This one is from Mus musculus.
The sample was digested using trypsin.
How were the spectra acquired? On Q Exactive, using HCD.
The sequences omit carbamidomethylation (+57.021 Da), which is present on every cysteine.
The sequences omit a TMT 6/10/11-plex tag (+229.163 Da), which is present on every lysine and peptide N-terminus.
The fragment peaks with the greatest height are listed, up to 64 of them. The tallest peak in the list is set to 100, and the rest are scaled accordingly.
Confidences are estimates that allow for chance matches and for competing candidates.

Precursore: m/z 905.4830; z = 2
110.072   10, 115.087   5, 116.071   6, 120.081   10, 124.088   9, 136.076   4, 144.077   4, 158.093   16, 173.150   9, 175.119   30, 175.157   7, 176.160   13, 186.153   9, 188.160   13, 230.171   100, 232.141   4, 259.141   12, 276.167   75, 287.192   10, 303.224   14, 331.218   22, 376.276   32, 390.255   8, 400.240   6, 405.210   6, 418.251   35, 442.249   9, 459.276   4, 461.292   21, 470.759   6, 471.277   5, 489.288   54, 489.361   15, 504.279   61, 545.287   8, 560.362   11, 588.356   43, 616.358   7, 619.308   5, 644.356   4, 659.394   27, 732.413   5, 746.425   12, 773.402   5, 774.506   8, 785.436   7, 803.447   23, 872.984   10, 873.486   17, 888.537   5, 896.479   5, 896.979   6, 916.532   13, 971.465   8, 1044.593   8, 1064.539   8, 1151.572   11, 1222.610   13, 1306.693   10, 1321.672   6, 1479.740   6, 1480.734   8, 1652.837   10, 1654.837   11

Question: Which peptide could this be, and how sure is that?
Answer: TSAVASGLQFDVETR
Estimated probability: 99%
Not ruled out: none found

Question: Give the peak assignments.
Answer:
120.081 imm F
158.093 y1-NH3
175.119 y1
230.171 intact tag
259.141 y2-NH3
276.167 y2
303.224 a1
331.218 b1
390.255 a2
400.240 b2-H2O
405.210 y3
418.251 b2
461.292 a3
471.277 b3-H2O
489.288 b3
504.279 y4
560.362 a4
588.356 b4
619.308 y5
659.394 b5
746.425 b6
785.436 b7-H2O
803.447 b7
888.537 a8
896.479 precursor-H2O^2+
896.979 precursor-H2O^2+ iso1
916.532 b8
1044.593 b9
1064.539 y9
1151.572 y10
1222.610 y11
1306.693 b11
1321.672 y12
1479.740 y14
1480.734 y14 iso1